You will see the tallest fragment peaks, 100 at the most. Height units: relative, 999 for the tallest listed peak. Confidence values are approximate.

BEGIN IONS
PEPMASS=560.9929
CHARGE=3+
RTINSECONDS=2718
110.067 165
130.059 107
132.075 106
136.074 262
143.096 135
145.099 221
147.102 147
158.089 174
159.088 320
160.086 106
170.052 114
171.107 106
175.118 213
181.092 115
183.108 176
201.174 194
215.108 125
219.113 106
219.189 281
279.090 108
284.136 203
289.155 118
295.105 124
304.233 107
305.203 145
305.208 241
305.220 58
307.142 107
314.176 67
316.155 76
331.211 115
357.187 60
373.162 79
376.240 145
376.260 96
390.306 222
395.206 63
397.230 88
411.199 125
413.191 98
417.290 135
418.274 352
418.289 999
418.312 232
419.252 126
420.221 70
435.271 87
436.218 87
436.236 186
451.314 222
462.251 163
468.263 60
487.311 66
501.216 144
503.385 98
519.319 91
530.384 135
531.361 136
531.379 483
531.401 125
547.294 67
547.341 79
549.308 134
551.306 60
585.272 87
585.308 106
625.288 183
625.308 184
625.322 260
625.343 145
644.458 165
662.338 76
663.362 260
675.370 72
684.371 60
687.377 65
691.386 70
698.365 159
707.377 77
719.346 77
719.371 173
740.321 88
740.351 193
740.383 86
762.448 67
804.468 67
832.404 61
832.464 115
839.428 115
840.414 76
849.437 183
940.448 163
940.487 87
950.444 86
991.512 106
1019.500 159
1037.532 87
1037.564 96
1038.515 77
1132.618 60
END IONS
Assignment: [iTRAQ8plex]-IILPTVDYMVGR (confidence 99%)
Modifications: an iTRAQ 8-plex tag on the N-terminus
Calculated monoisotopic mass: 1679.9587 Da
Error: -1.1 ppm
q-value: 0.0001
Observed mass: 1679.957 Da
Stretches of unproven order: T5-V6, V10-G11
Fragment ions:
y1: 175.118
y3: 331.211
y4: 462.251
y5: 625.308
y6: 740.351
y8: 940.448
b1: 418.289
b2: 531.379
b3: 644.458
y1-NH3: 158.089
y3-NH3: 314.176
y7-H2O++: 411.199
y9-H2O: 1019.500
a1: 390.306
a2: 503.385
Imm-Y: 136.074

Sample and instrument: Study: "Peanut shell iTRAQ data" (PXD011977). Sample origin: Arachis hypogaea. Experimental condition: run type: fraction series; material: shell; extract: high-pH reversed-phase peptide fraction; itraq channels: mixed treatment conditions. Digestion: trypsin. Data acquired on TripleTOF 5600.